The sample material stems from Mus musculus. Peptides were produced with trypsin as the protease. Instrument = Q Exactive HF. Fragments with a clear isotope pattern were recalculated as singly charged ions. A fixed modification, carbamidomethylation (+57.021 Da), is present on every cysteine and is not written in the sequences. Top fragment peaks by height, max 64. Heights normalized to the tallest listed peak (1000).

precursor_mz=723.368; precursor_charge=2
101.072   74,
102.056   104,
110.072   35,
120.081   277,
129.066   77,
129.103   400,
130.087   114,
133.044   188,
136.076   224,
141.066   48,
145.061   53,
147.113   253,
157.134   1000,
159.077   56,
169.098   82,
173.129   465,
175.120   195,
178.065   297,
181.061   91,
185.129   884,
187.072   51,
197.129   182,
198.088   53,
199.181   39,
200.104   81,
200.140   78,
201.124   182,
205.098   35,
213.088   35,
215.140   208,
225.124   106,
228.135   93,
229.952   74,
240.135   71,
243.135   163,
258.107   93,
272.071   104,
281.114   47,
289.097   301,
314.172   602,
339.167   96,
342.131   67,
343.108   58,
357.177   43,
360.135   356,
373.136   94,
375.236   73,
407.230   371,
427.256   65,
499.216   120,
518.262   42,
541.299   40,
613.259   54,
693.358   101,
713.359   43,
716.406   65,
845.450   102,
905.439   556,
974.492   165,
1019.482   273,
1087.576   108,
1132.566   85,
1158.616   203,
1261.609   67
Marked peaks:
| m/z | ion |
|---|---|
| 147.113 | y1 |
| 407.230 | y3 |
| 693.358 | y6 |
| 905.439 | y8 |
| 1019.482 | y9 |
| 1132.566 | y10 |
| 1261.609 | y11 |
| 185.129 | b2 |
| 314.172 | b3 |
| 427.256 | b4 |
| 541.299 | b5 |
| 129.103 | y1-18 |
| 130.087 | y1-17 |
| 518.262 | y4-17 |
| 157.134 | a2 |
| 141.066 | SA-18 internal |
| 159.077 | SA internal |
| 200.104 | AQ internal |
| 200.140 | IN-28 internal |
| 213.088 | PD internal |
| 215.140 | IE-28 internal |
| 225.124 | IE-18 internal |
| 228.135 | IN internal |
| 243.135 | IE internal |
| 339.167 | EIN-18 internal |
| 357.177 | EIN internal |
| 499.216 | PDSAQ internal |
| 101.072 | imm(Q) |
| 102.056 | imm(E) |
| 136.076 | imm(Y) |
Likeliest peptide: AIEINPDSAQPYK (confidence 99%)
Formula: C64H100N16O22; Intensity explained: 59%; Backbone bonds with an ion: 7 of 12; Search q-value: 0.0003; From protein: Hsc70-interacting protein (St13, Q99L47); Location: 173-185; Species: Mus musculus; Order not fixed by the main ion series: A1-I2, P6-D7, S8-Q10, P11-Y12